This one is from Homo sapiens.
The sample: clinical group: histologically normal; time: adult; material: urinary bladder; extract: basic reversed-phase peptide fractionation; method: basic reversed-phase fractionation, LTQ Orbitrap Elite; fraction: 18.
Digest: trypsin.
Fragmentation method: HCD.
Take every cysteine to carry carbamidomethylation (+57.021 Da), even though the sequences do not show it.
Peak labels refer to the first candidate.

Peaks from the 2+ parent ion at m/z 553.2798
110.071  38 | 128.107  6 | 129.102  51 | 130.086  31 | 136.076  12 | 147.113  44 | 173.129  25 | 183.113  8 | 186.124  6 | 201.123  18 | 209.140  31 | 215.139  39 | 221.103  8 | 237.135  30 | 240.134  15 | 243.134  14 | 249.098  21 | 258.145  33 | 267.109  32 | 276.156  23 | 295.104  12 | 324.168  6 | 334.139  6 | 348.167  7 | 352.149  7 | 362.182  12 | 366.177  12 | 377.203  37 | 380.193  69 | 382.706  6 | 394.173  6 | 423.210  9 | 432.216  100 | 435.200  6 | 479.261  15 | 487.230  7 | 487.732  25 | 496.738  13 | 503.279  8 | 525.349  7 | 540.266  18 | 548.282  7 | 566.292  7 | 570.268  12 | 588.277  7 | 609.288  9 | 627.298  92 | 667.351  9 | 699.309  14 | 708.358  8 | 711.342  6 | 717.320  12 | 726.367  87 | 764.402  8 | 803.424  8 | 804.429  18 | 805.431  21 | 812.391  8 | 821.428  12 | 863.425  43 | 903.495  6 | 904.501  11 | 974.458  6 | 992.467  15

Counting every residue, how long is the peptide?
Peptide length = 9 residues.

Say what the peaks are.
{"147.11": "y1 +K", "276.16": "y2 +E", "377.20": "y3 +T", "540.27": "y4 +Y", "627.30": "y5 +S", "726.37": "y6 +V", "863.43": "y7 +H", "432.22": "y7(2+)", "992.47": "y8 +E", "496.74": "y8(2+)", "243.13": "b2 +IE", "380.19": "b3 +H", "479.26": "b4 +V", "240.13": "b4(2+)", "566.29": "b5 +S", "129.10": "y1-H2O", "130.09": "y1-NH3", "258.15": "y2-H2O", "609.29": "y5-H2O", "708.36": "y6-H2O", "423.21": "y7-H2O(2+)", "974.46": "y8-H2O", "487.73": "y8-H2O(2+)", "362.18": "b3-H2O", "548.28": "b5-H2O", "711.34": "b6-H2O", "812.39": "b7-H2O", "215.14": "a2", "209.14": "int. HV-CO", "237.14": "int. HV", "249.10": "int. EH-H2O", "267.11": "int. EH", "324.17": "int. HVS", "334.14": "int. SYT-H2O", "348.17": "int. EHV-H2O", "352.15": "int. SYT", "366.18": "int. EHV", "487.23": "int. HVSY", "110.07": "Imm-H", "136.08": "Imm-Y"}

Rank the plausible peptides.
IEHVSYTEK (confidence 99%)

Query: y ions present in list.
y1, y2, y3, y4, y5, y6, y7 and y8.

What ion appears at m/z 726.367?
You are looking at y6 at m/z 726.367, which corresponds to the last 6 residues (VSYTEK), charge 1+.

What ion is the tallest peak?
The signal at m/z 432.216 corresponds to y7(2+), namely the last 7 residues (HVSYTEK), charge 2+.

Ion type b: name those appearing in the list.
b2, b3, b4 and b5.